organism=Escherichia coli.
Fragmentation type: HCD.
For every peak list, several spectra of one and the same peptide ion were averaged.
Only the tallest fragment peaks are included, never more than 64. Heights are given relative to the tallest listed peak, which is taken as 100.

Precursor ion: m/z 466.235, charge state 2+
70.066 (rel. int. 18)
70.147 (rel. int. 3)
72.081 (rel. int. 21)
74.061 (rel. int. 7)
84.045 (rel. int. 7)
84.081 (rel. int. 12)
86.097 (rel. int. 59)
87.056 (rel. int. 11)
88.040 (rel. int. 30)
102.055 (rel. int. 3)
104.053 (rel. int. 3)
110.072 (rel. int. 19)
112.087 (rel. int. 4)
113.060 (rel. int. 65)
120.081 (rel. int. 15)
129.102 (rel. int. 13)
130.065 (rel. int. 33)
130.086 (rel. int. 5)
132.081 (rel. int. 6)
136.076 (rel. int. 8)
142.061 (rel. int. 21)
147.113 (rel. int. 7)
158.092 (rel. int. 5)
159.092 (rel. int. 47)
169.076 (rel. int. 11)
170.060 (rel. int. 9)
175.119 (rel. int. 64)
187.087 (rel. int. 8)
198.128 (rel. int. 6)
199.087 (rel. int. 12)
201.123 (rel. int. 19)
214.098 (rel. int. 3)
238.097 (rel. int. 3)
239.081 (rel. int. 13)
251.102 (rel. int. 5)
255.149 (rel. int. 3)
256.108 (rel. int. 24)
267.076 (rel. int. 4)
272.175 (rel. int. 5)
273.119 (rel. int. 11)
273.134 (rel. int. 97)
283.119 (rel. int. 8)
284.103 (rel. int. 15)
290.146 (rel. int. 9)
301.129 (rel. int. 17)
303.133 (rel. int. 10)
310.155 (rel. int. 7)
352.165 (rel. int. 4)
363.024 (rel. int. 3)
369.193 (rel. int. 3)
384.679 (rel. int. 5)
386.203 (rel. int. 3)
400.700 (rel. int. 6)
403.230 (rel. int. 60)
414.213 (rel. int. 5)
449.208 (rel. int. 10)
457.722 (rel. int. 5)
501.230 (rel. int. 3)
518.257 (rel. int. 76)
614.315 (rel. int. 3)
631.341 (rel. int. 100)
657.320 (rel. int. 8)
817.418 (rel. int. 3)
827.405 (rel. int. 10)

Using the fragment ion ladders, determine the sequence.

In neutral form, the 2+ precursor at m/z 466.235 has a mass of 930.455 Da.

y series read C-terminus first; origin at water plus a proton (19.018):
y1 175.119: +156.101 = R
y2 290.146: +115.027 = D
y3 403.230: +113.084 = L/I
y4 518.257: +115.027 = D
y5 631.341: +113.084 = L/I
y6 817.418: +186.077 = W
From the last y ion to the whole peptide (MH+): 114.04 = N

For the b series, read from the N-terminus and start from a proton (1.007):
b2 301.129: +300.122 = a gap that could be H + Y, or N + W
b3 414.213: +113.084 = L/I

The matched peptide reads NWLDIDR and has a calculated mass of 930.456 Da. Caveat: nothing in these steps tells L from I.

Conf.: very strong, 99%
Ion assignments: {"86.097": "L/I immonium", "87.056": "a(1)", "88.040": "D immonium", "112.087": "R-17 immonium", "158.092": "y(1)-17", "159.092": "W immonium", "175.119": "y(1)", "273.119": "y(2)-17", "273.134": "a(2)", "283.119": "b(2)-18", "284.103": "b(2)-17", "290.146": "y(2)", "301.129": "b(2)", "386.203": "y(3)-17", "400.700": "y(6)-17^2", "403.230": "y(3)", "414.213": "b(3)", "457.722": "parent-17^2", "501.230": "y(4)-17", "518.257": "y(4)", "614.315": "y(5)-17", "631.341": "y(5)", "817.418": "y(6)"}